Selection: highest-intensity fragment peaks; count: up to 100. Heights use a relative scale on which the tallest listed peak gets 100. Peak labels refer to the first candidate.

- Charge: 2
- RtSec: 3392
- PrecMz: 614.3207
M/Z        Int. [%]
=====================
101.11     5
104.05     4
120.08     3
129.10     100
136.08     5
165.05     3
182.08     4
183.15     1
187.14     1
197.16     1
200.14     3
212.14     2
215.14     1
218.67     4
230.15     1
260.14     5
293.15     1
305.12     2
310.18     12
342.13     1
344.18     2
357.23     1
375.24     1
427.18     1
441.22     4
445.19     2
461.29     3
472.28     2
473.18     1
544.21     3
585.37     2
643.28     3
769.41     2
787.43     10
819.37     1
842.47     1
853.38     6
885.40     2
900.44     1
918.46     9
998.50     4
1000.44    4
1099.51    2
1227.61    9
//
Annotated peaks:
y1: 182.08
y2: 310.18
y3: 441.22
y5: 643.28
y7: 885.40
y8: 998.50
b2: 230.15
b4: 472.28
b5: 585.37
b7: 787.43
b8: 918.46
y2-NH3: 293.15
b2-H2O: 212.14
b7-H2O: 769.41
a1: 101.11
internal TIE: 344.18
internal EISD: 445.19
immonium M: 104.05
immonium Y: 136.08
Plausible peptides:
1) KTIEISDMKY: very strong
Modified residues: none
Calculated monoisotopic mass: 1226.6217 Da
Precursor error: +4.2 ppm
Explained intensity: 32%
Cleavages seen: 7 of 9
Protein: Ankyrin repeat and BTB/POZ domain-containing protein 2 (ABTB2, Q8N961)
Protein positions: 886-895
Protein's organism: Homo sapiens
Order taken from the database: K1-T2, S6-D7
Probable co-eluting peptide: KVFPEDMAKY (2+), giving b3 375.24, y7 853.38, y8 1000.44, y9 1099.51

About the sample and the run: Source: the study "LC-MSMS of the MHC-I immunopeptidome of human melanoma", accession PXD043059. Organism: Homo sapiens. The study maps the MHC class I immunopeptidome of human melanoma to identify tumor antigens for immunotherapy. HLA class I-bound peptides were immunopurified and sequenced by LC-MS/MS, and the peptides were identified against sample-specific databases built from RNA-sequencing. The deposited runs come from several melanoma samples (cell lines or tumor tissues), each injected once or twice, with no treatment groups. Sample conditions: extract: MHC class I immunoprecipitated peptides. Enzyme: none (no digestion step). Recorded on orbitrap.